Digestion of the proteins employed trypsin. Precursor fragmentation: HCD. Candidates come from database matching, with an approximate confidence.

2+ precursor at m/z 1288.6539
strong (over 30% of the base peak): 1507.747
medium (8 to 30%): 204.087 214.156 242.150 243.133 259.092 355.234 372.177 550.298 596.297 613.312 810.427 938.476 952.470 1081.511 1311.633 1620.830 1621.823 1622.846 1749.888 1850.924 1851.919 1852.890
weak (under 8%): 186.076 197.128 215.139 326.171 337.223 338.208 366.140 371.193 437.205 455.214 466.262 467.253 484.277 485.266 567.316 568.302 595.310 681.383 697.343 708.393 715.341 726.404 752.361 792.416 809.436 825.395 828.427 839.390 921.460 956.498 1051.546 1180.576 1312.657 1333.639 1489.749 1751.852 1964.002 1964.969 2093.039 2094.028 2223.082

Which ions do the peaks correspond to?
550.298 (y4), 752.361 (y6 +SD), 1311.633 (y11), 1507.747 (y13 +PV), 1620.830 (y14 +L), 1749.888 (y15 +E), 1850.924 (y16 +T), 1964.002 (y17 +L), 2093.039 (y18 +E), 242.150 (b2 +QL), 355.234 (b3 +L), 484.277 (b4 +E), 613.312 (b5 +E), 726.404 (b6 +L), 956.498 (b8 +TE), 697.343 (y12-NH3++), 1489.749 (y13-H2O), 337.223 (b3-H2O), 338.208 (b3-NH3), 466.262 (b4-H2O), 467.253 (b4-NH3), 595.310 (b5-H2O), 596.297 (b5-NH3), 708.393 (b6-H2O), 809.436 (b7-H2O), 810.427 (b7-NH3), 938.476 (b8-H2O), 1622.846 (b14-H2O), 214.156 (a2), 197.128 (int(PV)), 215.139 (int(LT)), 243.133 (int(LE)), 259.092 (int(EE)), 372.177 (int(LEE)), 1621.823 (y14 M+1), 1851.919 (y16 M+1), 2094.028 (y18 M+1)

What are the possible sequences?
1. QLLEELTELPVM(+15.99)VELASDFLDR 90%

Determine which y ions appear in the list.
y4, y6, y11, y13, y14, y15, y16, y17 and y18.

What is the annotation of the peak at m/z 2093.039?
It is y18 at m/z 2093.039: the last 18 residues (ELTELPVMVELASDFLDR), charge 1+.